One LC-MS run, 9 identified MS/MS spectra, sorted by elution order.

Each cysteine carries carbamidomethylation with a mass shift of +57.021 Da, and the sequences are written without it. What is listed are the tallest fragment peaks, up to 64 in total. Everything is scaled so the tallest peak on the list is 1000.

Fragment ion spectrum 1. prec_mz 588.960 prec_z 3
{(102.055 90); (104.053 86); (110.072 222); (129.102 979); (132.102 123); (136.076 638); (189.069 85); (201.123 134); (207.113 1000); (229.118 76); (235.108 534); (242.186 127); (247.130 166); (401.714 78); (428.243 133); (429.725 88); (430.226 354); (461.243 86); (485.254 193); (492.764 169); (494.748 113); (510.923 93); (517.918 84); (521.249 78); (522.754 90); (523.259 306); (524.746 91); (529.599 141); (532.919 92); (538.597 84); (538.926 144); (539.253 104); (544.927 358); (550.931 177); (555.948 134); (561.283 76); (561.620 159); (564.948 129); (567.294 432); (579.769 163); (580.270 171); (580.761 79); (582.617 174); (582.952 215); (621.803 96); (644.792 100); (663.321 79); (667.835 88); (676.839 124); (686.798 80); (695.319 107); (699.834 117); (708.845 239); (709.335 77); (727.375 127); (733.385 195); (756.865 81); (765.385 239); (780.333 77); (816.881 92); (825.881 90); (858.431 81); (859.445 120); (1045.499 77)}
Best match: AYLKKNHEEEM(ox)KDL isolated at M+1 (confidence 0.99)
Residues the ladder does not order: K5-H7
Annotation: 102.055 E immonium, 104.053 M immonium, 110.072 H immonium, 132.102 y1, 136.076 Y immonium, 207.113 a2, 229.118 y2-H2O, 235.108 b2, 242.186 int LK, 247.130 y2, 428.243 b7²⁺, 492.764 b8²⁺, 564.948 y13³⁺, 567.294 prec-CH4SO³⁺, 582.617 prec-H2O³⁺, 582.952 prec-NH3³⁺, 621.803 b10²⁺, 644.792 y10²⁺, 676.839 y11-CH4SO²⁺, 686.798 b11-NH3²⁺, 695.319 b11²⁺, 699.834 y11-H2O²⁺, 708.845 y11²⁺, 733.385 y12-CH4SO²⁺, 756.865 y12-NH3²⁺, 765.385 y12²⁺, 780.333 y6, 816.881 b13²⁺

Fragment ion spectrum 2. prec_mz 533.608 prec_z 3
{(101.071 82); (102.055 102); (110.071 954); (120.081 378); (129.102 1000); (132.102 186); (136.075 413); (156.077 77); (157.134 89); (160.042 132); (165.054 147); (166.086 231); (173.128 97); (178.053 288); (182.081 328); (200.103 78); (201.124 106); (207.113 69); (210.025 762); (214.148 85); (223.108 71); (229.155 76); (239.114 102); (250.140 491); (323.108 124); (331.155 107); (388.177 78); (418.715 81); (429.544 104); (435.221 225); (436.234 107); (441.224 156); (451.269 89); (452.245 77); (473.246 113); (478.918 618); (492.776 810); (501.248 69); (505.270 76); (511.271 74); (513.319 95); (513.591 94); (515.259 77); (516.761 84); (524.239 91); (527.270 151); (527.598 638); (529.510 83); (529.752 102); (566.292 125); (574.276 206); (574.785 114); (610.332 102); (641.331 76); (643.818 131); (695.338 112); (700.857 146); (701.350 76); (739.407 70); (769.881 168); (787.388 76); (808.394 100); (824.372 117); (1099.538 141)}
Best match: RARDKFEEDRIY isolated at M+1 (confidence 0.99)
Residues the ladder does not order: R1-D4, K5-F6, R10-I11
Annotation: 102.055 E immonium, 120.081 F immonium, 136.075 Y immonium, 182.081 y1, 250.140 b4²⁺, 451.269 y3, 452.245 b7²⁺, 516.761 b8²⁺, 527.270 prec-H2O³⁺, 527.598 prec-NH3³⁺, 566.292 y4, 574.276 b9²⁺, 610.332 b5-NH3, 643.818 b10-NH3²⁺, 695.338 y5, 824.372 y6, 1099.538 y8

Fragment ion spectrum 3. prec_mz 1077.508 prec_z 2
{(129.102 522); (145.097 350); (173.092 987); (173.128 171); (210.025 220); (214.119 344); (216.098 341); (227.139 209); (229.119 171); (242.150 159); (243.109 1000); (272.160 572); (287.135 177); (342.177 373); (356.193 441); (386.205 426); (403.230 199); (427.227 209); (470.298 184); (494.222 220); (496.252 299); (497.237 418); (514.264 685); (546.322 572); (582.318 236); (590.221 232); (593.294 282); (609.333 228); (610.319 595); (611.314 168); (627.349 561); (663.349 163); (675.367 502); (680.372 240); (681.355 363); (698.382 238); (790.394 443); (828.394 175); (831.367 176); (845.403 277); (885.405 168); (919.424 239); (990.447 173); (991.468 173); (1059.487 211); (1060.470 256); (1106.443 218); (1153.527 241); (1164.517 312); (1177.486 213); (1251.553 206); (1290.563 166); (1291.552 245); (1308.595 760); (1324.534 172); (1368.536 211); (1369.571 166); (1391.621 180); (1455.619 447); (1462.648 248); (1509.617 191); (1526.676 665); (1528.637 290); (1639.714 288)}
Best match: TAVNQLAM(ox)GSSSAEDEKNTAL isolated at M+1 (confidence 0.99)
Residues the ladder does not order: T1-A2, S11-A13, K17-L21
Annotation: 145.097 a2, 173.092 b2, 214.119 int VN, 216.098 int NT, 242.150 int QL, 243.109 int NQ, 272.160 b3, 287.135 int NTA, 342.177 int VNQ, 356.193 int NQL, 386.205 b4, 427.227 int NQLA, 496.252 b5-H2O, 497.237 b5-NH3, 514.264 b5, 546.322 y5, 609.333 b6-H2O, 610.319 b6-NH3, 627.349 b6, 675.367 y6, 680.372 b7-H2O, 681.355 b7-NH3, 698.382 b7, 790.394 y7, 828.394 b8-NH3, 845.403 b8, 885.405 b9-NH3, 919.424 y8, 1059.487 b11-NH3, 1060.470 y10-NH3, 1164.517 y11, 1251.553 y12, 1290.563 y13-H2O, 1291.552 y13-NH3, 1308.595 y13, 1391.621 y14-CH4SO, 1455.619 y14, 1509.617 y15-NH3, 1526.676 y15

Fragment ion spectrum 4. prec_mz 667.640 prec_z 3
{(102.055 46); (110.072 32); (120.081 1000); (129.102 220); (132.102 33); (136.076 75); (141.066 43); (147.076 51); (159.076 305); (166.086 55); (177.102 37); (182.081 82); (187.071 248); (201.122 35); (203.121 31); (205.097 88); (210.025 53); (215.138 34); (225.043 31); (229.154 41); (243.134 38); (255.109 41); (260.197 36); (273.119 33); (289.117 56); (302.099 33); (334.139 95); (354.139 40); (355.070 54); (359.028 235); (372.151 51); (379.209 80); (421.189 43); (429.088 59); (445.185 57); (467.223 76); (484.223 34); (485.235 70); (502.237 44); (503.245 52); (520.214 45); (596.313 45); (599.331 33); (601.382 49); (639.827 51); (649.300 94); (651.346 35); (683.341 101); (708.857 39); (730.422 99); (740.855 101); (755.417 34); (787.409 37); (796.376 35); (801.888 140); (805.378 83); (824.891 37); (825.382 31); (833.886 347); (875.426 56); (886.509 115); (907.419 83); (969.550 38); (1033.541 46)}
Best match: DAFGEDSSSAM(ox)GVENRAKL isolated at M+1 (confidence 0.99)
Residues the ladder does not order: D1-A2, S9-A10, G12-V13, N15-A17
Annotation: 102.055 E immonium, 120.081 F immonium, 132.102 y1, 159.076 a2, 177.102 int FG-CO, 187.071 b2, 205.097 int FG, 260.197 y2, 302.099 int GED, 334.139 b3, 596.313 y11²⁺, 601.382 y5, 639.827 y12²⁺, 651.346 y13-CH4SO²⁺, 683.341 y13²⁺, 708.857 y14-CH4SO²⁺, 730.422 y6, 740.855 y14²⁺, 796.376 y15-H2O²⁺, 801.888 y16-CH4SO²⁺, 805.378 y15²⁺, 825.382 y16-NH3²⁺, 833.886 y16²⁺, 875.426 y17-CH4SO²⁺, 886.509 y8, 907.419 y17²⁺, 969.550 y9-CH4SO, 1033.541 y9

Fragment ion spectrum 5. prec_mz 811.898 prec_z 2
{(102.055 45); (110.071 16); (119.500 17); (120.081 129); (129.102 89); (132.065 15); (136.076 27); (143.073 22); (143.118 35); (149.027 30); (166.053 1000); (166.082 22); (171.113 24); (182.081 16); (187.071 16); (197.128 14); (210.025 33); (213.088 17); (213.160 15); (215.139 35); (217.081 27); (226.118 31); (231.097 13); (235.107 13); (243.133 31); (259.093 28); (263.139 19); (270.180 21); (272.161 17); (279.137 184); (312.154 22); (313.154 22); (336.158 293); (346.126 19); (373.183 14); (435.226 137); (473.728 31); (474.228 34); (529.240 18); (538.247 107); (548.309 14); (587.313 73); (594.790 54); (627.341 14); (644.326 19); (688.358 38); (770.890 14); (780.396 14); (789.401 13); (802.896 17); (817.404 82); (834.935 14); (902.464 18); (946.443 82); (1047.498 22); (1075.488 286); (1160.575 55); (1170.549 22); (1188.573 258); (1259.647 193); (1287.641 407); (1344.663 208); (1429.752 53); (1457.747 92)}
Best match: RSETITEEELVGLM(ox) (confidence 0.99)
Residues the ladder does not order: R1-E3
Annotation: 102.055 E immonium, 143.118 int GL-CO, 166.053 y1, 171.113 int GL, 213.088 int ET-H2O, 213.160 int LV, 215.139 y2-CH4SO, 217.081 int SE, 231.097 int ET, 243.133 int EL, 259.093 int EE, 270.180 int LVG, 272.161 y3-CH4SO, 279.137 y2, 336.158 y3, 373.183 b3, 435.226 y4, 473.728 b8²⁺, 474.228 b4, 529.240 b9-H2O²⁺, 538.247 b9²⁺, 548.309 y5, 587.313 b5, 594.790 b10²⁺, 644.326 b11²⁺, 688.358 b6, 802.896 prec-H2O²⁺, 817.404 b7, 946.443 b8, 1047.498 a9, 1075.488 b9, 1160.575 a10, 1188.573 b10, 1259.647 a11, 1287.641 b11, 1344.663 b12, 1429.752 a13, 1457.747 b13

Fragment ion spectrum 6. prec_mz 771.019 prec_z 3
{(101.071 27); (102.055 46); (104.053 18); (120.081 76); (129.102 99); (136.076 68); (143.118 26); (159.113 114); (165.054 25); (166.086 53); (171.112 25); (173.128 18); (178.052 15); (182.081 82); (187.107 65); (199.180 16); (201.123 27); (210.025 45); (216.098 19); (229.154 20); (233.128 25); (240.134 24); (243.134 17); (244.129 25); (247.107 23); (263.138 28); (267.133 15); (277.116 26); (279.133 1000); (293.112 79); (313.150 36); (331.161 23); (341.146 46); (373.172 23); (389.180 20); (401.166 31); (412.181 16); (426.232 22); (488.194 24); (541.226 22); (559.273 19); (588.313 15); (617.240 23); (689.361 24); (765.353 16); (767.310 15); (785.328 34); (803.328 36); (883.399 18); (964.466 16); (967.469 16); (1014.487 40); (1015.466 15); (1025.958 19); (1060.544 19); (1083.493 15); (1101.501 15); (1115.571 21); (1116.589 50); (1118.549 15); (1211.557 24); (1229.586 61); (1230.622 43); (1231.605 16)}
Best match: SVGSLDDEPGGEAETKMLSQPY isolated at M+1 (confidence 0.90)
Residues the ladder does not order: S1-V2, L5-D6, D7-Q20
Annotation: 101.071 Q immonium, 102.055 E immonium, 104.053 M immonium, 136.076 Y immonium, 159.113 a2, 173.128 int SL-CO, 182.081 y1, 187.107 b2, 201.123 int SL, 216.098 int SQ, 244.129 b3, 279.133 y2, 313.150 b4-H2O, 331.161 b4, 341.146 int EPGG, 373.172 int GSLD, 389.180 y3-H2O, 412.181 int PGGEA, 426.232 b5-H2O, 541.226 int PGGEAE, 559.273 b6, 785.328 b8-H2O

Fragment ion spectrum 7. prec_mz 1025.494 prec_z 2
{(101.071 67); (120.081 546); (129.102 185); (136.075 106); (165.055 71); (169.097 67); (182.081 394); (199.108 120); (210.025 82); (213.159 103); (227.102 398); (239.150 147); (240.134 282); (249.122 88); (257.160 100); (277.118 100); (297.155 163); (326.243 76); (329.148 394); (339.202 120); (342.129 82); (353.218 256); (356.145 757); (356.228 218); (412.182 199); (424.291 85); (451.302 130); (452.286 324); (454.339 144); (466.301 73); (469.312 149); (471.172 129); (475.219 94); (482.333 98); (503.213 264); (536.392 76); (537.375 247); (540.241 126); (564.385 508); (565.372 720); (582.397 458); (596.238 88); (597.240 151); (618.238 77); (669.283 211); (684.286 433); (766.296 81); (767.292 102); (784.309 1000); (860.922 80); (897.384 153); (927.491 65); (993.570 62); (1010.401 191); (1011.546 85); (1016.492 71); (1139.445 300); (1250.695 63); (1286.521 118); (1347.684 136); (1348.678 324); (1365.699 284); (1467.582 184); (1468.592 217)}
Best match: QKVLLPAQDQEDPEEFY isolated at M+1 (confidence 0.99)
Residues the ladder does not order: Q1-K2, P6-D9, Q10-D12, P13-E15
Annotation: 101.071 a1, 120.081 F immonium, 136.075 Y immonium, 169.097 int PA, 182.081 y1, 199.108 int PE-CO, 213.159 int VL, 227.102 int PE, 239.150 b2-H2O, 240.134 b2-NH3, 249.122 int EF-CO, 257.160 b2, 277.118 int EF, 297.155 int PAQ, 326.243 int VLL, 329.148 y2, 339.202 b3-NH3, 342.129 int EDP, 356.145 int PEE, 356.228 b3, 412.182 int PAQD, 451.302 b4-H2O, 452.286 b4-NH3, 454.339 int KVLL, 469.312 b4, 471.172 int EDPE, 503.213 int PEEF, 540.241 int PAQDQ, 564.385 b5-H2O, 565.372 b5-NH3, 582.397 b5, 669.283 int PAQDQE, 684.286 y5, 860.922 b15²⁺, 993.570 b9, 1347.684 b12-H2O, 1348.678 b12-NH3, 1365.699 b12, 1467.582 y12, 1468.592 y12 13C

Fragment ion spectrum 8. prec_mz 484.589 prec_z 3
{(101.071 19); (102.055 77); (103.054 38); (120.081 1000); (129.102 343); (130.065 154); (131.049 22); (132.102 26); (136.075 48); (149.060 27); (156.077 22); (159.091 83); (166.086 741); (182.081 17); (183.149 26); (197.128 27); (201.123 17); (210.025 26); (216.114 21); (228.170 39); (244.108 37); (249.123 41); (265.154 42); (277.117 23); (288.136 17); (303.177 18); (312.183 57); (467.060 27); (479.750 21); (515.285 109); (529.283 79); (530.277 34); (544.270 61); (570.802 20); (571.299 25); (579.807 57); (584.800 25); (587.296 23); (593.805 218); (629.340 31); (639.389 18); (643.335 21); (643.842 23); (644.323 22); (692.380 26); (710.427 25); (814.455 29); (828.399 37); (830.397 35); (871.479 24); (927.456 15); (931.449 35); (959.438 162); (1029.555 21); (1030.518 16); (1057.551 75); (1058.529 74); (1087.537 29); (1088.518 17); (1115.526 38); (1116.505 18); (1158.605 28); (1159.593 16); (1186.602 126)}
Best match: VKMGRLEGWEVF isolated at M+1 (confidence 0.99)
Residues the ladder does not order: V1-K2, M3-E7
Annotation: 102.055 E immonium, 120.081 F immonium, 159.091 W immonium, 166.086 y1, 216.114 int GW-CO, 228.170 b2, 244.108 int GW, 265.154 y2, 529.283 b9²⁺, 584.800 b10-H2O²⁺, 593.805 b10²⁺, 643.335 b11²⁺, 643.842 b11²⁺ 13C, 814.455 b7, 871.479 b8, 1057.551 b9, 1158.605 a10, 1186.602 b10

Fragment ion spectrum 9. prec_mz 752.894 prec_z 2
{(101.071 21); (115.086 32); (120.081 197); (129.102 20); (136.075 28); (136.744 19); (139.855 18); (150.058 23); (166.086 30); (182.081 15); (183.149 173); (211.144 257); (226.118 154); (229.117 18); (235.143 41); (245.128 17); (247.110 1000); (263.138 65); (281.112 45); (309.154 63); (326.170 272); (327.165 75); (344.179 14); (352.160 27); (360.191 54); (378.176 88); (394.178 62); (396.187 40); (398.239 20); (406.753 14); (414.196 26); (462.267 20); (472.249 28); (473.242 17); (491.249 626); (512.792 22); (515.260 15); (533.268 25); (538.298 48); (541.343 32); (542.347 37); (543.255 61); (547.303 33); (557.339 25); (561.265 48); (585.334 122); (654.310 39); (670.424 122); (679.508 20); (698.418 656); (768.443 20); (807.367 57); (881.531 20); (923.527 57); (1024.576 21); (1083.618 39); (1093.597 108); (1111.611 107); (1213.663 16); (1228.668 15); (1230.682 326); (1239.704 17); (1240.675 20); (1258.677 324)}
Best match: RDTVLLPQTSFPM (confidence 0.99)
Residues the ladder does not order: R1-V4
Annotation: 101.071 Q immonium, 120.081 F immonium, 150.058 y1, 183.149 int LP-CO, 211.144 int LP, 226.118 int PQ, 245.128 int FP, 247.110 y2, 309.154 int PQT-H2O, 327.165 int PQT, 394.178 y3, 398.239 b7²⁺, 414.196 int PQTS, 462.267 b8²⁺, 472.249 b4, 512.792 b9²⁺, 547.303 b10-H2O²⁺, 557.339 a5, 561.265 int PQTSF, 585.334 b5, 670.424 a6, 698.418 b6, 807.367 y7, 923.527 b8, 1024.576 b9, 1083.618 a10, 1093.597 b10-H2O, 1111.611 b10, 1230.682 a11, 1240.675 b11-H2O, 1258.677 b11

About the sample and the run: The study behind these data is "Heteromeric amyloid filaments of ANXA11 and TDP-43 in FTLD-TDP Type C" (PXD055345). Sample from Homo sapiens. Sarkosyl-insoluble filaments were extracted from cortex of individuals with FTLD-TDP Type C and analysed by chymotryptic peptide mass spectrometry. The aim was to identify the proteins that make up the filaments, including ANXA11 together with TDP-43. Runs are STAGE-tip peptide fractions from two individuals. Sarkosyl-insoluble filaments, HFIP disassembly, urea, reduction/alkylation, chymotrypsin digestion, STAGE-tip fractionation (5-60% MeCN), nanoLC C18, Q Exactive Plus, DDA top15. Conditions of this sample: material: prefrontal cortex, sarkosyl-insoluble filament extract; clinical group: FTLD-TDP type C; extract: sarkosyl-insoluble, chymotrypsin digest; fraction: 1. The protein sample was treated with chymotrypsin for digestion. The mass spectrometer used was Q Exactive Plus, with HCD as the fragmentation method.